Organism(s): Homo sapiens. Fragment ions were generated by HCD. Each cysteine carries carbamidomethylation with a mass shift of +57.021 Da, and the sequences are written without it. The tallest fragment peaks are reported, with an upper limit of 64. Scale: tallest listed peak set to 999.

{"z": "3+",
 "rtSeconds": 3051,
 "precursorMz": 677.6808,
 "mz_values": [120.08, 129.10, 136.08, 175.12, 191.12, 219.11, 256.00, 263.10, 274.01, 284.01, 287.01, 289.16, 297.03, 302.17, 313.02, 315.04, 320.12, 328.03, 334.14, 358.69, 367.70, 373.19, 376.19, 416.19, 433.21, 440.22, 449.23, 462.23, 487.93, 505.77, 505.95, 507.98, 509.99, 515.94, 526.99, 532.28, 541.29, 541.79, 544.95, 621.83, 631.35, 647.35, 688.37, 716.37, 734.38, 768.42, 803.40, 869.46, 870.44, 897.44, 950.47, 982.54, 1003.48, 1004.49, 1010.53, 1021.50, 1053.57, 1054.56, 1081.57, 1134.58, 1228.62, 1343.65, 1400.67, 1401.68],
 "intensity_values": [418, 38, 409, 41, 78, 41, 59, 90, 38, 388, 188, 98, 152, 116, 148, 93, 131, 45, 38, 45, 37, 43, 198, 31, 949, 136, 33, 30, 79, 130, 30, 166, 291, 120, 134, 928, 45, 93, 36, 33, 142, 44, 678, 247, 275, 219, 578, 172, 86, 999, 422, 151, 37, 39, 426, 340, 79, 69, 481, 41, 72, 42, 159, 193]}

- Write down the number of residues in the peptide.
  A total of 19 residues.

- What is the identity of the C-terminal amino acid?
  That is arginine (R).

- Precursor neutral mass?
  It comes to 2030.021 Da, via (m/z − 1.00728) × 3.

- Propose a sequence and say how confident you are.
  RELTFSYIAFDGVVGSGGR (99%)

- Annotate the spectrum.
  imm F 120.08 | imm Y 136.08 | y1 175.12 | b3-18^2 191.12 | AF internal 219.11 | FD internal 263.10 | y3 289.16 | FDG internal 320.12 | AFD internal 334.14 | b6-18^2 358.69 | b6^2 367.70 | y4 376.19 | y5-17 416.19 | y5 433.21 | b7-18^2 440.22 | b7^2 449.23 | b8^2 505.77 | y6 532.28 | b9^2 541.29 | y7 631.35 | b5 647.35 | y8 688.37 | b6-18 716.37 | b6 734.38 | y9 803.40 | b7 897.44 | y10 950.47 | a8 982.54 | y11-18 1003.48 | y11-17 1004.49 | b8 1010.53 | y11 1021.50 | a9 1053.57 | b9 1081.57 | y12 1134.58 | b10 1228.62 | b11 1343.65 | b12 1400.67 | b12 M+1 1401.68

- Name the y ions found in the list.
  y1, y3, y4, y5, y6, y7, y8, y9, y10, y11 and y12.

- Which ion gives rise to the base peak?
  The ion observed at m/z 897.44 is b7. It represents the first 7 residues (RELTFSY), charge 1+.